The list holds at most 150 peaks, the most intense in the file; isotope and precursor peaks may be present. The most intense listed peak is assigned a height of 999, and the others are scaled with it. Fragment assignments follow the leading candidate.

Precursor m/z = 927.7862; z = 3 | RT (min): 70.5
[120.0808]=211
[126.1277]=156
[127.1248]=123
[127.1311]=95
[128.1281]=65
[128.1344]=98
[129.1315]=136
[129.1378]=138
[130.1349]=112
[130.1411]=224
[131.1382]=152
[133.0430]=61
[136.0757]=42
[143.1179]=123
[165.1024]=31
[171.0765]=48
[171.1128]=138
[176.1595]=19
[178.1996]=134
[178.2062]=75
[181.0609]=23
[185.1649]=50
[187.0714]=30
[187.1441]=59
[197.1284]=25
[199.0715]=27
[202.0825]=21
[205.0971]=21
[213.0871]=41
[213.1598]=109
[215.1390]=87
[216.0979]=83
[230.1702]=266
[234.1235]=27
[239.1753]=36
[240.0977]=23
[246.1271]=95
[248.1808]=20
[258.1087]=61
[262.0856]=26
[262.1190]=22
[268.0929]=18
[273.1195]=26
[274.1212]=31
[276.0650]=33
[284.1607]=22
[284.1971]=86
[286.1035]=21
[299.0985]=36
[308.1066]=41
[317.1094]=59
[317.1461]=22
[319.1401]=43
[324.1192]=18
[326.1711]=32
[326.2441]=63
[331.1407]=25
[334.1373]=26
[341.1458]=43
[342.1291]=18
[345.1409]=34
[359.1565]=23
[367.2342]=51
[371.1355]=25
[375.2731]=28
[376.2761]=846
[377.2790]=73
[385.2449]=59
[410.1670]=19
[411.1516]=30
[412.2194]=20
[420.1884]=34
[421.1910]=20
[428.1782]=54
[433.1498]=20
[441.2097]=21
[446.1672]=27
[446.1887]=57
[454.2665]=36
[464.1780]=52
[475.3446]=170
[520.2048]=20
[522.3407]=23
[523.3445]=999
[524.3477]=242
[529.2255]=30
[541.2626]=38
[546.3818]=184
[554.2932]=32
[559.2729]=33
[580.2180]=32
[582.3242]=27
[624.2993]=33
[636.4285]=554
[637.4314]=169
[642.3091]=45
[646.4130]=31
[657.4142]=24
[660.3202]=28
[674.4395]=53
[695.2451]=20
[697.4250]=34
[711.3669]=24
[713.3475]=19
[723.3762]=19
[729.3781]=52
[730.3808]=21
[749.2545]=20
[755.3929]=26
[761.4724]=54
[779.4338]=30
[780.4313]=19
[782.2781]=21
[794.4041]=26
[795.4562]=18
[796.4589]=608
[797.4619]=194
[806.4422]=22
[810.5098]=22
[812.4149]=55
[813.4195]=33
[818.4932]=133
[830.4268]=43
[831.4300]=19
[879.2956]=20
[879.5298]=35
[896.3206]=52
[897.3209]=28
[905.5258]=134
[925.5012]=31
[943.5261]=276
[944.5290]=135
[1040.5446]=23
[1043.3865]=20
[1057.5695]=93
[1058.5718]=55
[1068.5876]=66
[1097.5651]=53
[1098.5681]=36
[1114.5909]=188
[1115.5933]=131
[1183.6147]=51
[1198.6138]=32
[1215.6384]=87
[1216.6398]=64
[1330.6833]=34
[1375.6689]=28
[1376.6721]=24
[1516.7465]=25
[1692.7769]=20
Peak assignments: y2 (523.3445); y1 (376.2761); y4 (796.4589); y3 (636.4285); cleaved tag (230.1702); y2 isotope (524.3477); reporter (130.1411); immonium F (120.0808); y4 isotope (797.4619); y7 (1114.5909); y3 isotope (637.4314); reporter (126.1277); reporter (131.1382); b2 (171.1128); reporter (129.1378); reporter (129.1315); y7 isotope (1115.5933); a2 (143.1179); reporter (127.1248); reporter (130.1349); internal-VL (213.1598); reporter (128.1344); internal-C[Carbamidomethyl]L-CO (246.1271); reporter (127.1311); y6 (1057.5695); internal-LT (215.1390); y8 (1215.6384); b3 (284.1971); internal-SQ (216.0979); y1 isotope (377.2790); reporter (128.1281); y8 isotope (1216.6398); internal-QE (258.1087); immonium C(cam) (133.0430); b4 (385.2449); internal-LT-CO (187.1441); internal-GGSD (317.1094); internal-TSQE (446.1887); y6 isotope (1058.5718); b8-H2O (812.4149); y7-NH3 (1097.5651); b7 (729.3781); b4-H2O (367.2342); internal-VL-CO (185.1649); b8 (830.4268); internal-QET-H2O (341.1458); internal-GNF (319.1401); internal-FC[Carbamidomethyl] (308.1066); b5-H2O (454.2665); y7-NH3 isotope (1098.5681); internal-TGNF (420.1884); internal-SQE (345.1409); internal-DC[Carbamidomethyl] (276.0650); b8-H2O isotope (813.4195); y8-NH3 (1198.6138); internal-C[Carbamidomethyl]L (274.1212); b9-H2O (925.5012); y4-NH3 (779.4338); y9 (1375.6689); internal-NF-CO (234.1235); b6-H2O (582.3242); internal-TGN (273.1195); internal-C[Carbamidomethyl]T (262.0856); internal-LT-H2O (197.1284); b7-H2O (711.3669); y9 isotope (1376.6721); internal-QE-H2O (240.0977); internal-QET (359.1565); y6-NH3 (1040.5446); internal-TSQ (317.1461); internal-NF (262.1190); internal-GGS (202.0825); internal-FG (205.0971); b7 isotope (730.3808); internal-FC[Carbamidomethyl]L (421.1910); internal-C[Carbamidomethyl]TGN (433.1498); b8 isotope (831.4300); y4-NH3 isotope (780.4313)
Peptide: AVLTSQETLFGGSDC[Carbamidomethyl]TGNFC[Carbamidomethyl]LFK[TMT6plex]
Probability: 0.99
Competing matches: none close
Formula: C119[13C]4H190N29[15N]O39S2
Calculated monoisotopic mass: 2780.3352 Da
Precursor error: +0.5 ppm
Share of listed intensity explained: 72%
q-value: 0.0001
Organism: Mus musculus
Residues whose order the peaks leave open: A1-V2, S5-E7, L9-D14, N18-F19

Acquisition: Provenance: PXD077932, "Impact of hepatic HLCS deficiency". Sample organism: Mus musculus. Experimental condition: run type: fraction series; material: liver; genotype: Hlcs floxed; time: 24 h fasted; tmt mix: eGFP-injected control and iCre-injected Hlcs liver knockout; fraction: 6. The digesting enzyme was trypsin. MS2 spectra: HCD, acquired on Orbitrap Fusion Lumos.